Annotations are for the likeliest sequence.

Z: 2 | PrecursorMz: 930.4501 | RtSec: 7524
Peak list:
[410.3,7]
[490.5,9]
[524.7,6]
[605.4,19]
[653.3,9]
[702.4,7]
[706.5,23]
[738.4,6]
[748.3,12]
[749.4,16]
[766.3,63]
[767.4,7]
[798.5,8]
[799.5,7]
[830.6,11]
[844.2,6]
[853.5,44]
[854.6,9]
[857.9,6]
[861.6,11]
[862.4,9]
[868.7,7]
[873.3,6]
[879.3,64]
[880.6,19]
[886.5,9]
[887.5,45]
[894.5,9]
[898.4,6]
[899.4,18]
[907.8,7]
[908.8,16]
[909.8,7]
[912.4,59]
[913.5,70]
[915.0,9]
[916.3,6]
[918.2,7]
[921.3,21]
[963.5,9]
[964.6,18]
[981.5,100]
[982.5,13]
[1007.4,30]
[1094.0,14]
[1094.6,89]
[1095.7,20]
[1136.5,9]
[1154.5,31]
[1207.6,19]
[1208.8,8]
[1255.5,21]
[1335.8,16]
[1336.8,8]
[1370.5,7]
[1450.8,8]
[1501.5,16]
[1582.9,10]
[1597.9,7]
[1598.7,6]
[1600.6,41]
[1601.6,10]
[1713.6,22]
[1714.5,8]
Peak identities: 490.5: y(4), 605.4: y(5) +D, 706.5: y(6) +T, 853.5: y(7) +F, 981.5: y(8) +Q, 1094.6: y(9) +I, 1207.6: y(10) +I, 1335.8: y(11) +Q, 1450.8: y(12) +D, 1597.9: y(13) +F, 873.3: y(14)++ +M[+15.9949], 410.3: b(3) +DM[+15.9949]F, 653.3: b(5) +DQ, 766.3: b(6) +I, 879.3: b(7) +I, 1007.4: b(8) +Q, 1154.5: b(9) +F, 1255.5: b(10) +T, 1370.5: b(11) +D, 1501.5: b(12) +M, 1600.6: b(13) +V, 1713.6: b(14) +I, 963.5: y(8)-H2O, 964.6: y(8)-NH3, 748.3: b(6)-H2O, 1136.5: b(9)-H2O, 738.4: a(6), 921.3: prec-H2O++, 767.4: b(6) isotope, 854.6: y(7) isotope, 982.5: y(8) isotope, 1095.7: y(9) isotope, 1336.8: y(11) isotope, 1601.6: b(13) isotope, 1714.5: b(14) isotope
Putative peptide: DM[+15.9949]FDQIIQFTDMVIK
Assignment confidence: secure, 99%
Chemical formula: C83H130N18O26S2; Error: +0.6 ppm; Backbone bonds with an ion: 14 of 14; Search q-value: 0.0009; Protein match: Importin subunit beta-3 (PSE1, P32337); Protein positions: 259-273; Precursor neutral mass: 1858.886 Da; Order not shown by the fragments: none

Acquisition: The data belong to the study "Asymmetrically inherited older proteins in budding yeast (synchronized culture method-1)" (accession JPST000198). The sample was sourced from Saccharomyces cerevisiae. The study looks for older proteins that are asymmetrically kept by budding yeast mother cells during division. Cells were synchronized in G1 with alpha-factor mating pheromone, then grown through one cycle while newly made proteins were labelled with a stable isotope amino acid. Mother and daughter cells were then separated and analysed in three datasets, each split into fractions. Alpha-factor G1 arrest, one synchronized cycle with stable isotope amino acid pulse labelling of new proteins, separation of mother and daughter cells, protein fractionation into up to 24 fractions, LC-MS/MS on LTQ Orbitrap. Sample details: material: daughter cells; treatment: alpha-factor synchronization; time: one cell cycle after G1 release; fraction: fraction 1. Proteins were proteolysed with trypsin. Measured on LTQ Orbitrap. Expect fragment mass errors of up to 0.5 m/z.